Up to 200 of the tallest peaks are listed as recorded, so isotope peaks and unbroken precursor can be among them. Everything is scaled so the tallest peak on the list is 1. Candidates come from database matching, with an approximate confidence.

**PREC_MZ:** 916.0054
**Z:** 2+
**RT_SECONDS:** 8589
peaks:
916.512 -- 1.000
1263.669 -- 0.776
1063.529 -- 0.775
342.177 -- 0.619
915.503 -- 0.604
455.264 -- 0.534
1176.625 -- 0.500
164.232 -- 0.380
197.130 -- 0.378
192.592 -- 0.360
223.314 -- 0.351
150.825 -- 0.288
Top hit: GAAAAILSLGNVLNYLDR
Posterior probability: 60%
Not ruled out: none of these, probability 40%
Ion assignments:
  342.177 b5+
  455.264 b6+
  1176.625 y10+
  1263.669 y11+

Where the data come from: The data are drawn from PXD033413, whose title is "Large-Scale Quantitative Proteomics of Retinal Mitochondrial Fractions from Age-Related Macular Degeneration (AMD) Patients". The sample under study is from Homo sapiens. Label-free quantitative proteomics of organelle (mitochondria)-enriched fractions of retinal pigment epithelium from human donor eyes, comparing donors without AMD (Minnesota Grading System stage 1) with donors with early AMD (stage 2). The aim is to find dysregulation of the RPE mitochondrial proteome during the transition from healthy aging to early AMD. The digest was prepared with trypsin. These spectra were measured on Orbitrap Fusion Lumos.